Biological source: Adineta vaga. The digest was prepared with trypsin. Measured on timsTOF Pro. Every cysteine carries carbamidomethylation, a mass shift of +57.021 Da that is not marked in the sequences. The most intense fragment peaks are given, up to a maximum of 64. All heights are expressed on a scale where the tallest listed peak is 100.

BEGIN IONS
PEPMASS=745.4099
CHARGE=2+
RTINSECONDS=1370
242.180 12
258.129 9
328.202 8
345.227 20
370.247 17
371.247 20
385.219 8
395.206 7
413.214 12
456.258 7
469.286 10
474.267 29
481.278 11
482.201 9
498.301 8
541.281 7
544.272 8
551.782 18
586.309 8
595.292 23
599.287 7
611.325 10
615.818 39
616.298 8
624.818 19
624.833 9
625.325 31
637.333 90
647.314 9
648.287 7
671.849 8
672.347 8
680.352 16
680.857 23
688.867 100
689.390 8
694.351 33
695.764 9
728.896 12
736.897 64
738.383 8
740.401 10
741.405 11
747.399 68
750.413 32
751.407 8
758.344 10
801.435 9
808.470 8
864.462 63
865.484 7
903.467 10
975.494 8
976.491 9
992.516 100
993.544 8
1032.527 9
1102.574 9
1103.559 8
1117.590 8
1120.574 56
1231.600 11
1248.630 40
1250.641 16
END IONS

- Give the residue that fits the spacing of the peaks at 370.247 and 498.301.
  Spacing 128.054 -> glutamine (Q), residue mass 128.059.

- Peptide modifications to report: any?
  No, nothing to report.

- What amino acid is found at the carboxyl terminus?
  Residue: arginine (R).

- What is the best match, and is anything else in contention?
  LKQQQNLYEAVR, probability 99%

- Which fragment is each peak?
  328.202  y(3)-NH3
345.227  y(3)
370.247  b(3)
385.219  internal KQQ
456.258  y(4)-H2O
474.267  y(4)
481.278  b(4)-NH3
498.301  b(4)
551.782  y(9)-H2O²⁺
615.818  y(10)-H2O²⁺
616.298  y(10)-NH3²⁺
624.818  y(10)²⁺
637.333  y(5)
680.352  y(11)-NH3²⁺
680.857  y(11)-NH3²⁺ 13C
688.867  y(11)²⁺
736.897  precursor-NH3²⁺
740.401  b(6)
750.413  y(6)
864.462  y(7)
975.494  y(8)-NH3
976.491  y(8)-NH3 13C
992.516  y(8)
1102.574  y(9)-H2O
1103.559  y(9)-NH3
1120.574  y(9)
1231.600  y(10)-NH3
1248.630  y(10)